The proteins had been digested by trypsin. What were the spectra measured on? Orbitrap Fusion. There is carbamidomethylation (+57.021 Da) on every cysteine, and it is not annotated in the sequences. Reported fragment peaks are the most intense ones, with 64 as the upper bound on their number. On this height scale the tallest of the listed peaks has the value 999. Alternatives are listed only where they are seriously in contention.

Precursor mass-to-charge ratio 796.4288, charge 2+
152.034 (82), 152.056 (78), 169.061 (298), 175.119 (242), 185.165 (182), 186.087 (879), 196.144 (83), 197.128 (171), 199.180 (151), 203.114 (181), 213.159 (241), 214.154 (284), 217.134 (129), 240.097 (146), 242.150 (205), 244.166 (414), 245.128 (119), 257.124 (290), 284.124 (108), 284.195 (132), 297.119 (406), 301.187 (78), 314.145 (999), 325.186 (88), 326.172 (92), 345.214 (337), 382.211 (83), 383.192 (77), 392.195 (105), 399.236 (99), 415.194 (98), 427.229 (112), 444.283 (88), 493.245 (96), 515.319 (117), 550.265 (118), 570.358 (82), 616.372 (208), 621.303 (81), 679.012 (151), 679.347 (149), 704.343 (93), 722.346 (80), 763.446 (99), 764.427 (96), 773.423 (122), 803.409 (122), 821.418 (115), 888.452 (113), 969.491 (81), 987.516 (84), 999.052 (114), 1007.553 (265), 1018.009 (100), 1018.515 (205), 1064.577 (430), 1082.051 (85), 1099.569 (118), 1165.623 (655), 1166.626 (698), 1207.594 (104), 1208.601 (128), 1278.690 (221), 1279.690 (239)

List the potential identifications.
GQQITGPFFTAVTPK - 99%

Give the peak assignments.
b3 314.145 | b2 186.087 | y11+i 1166.626 | y11 1165.623 | y10 1064.577 | y2 244.166 | b3-NH3 297.119 | y3 345.214 | b2-NH3 169.061 | internal QQ 257.124 | internal QI-CO 214.154 | y9 1007.553 | y6 616.372 | internal QI 242.150 | internal PF-CO 217.134 | internal PF 245.128 | y5 515.319 | b4 427.229 | internal PFF 392.195 | a4 399.236 | internal PFFT 493.245 | y4 444.283

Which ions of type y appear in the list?
y2, y3, y4, y5, y6, y9, y10 and y11.

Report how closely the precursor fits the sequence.
Calculation gives m/z 796.4276, hence an error of +1.5 ppm.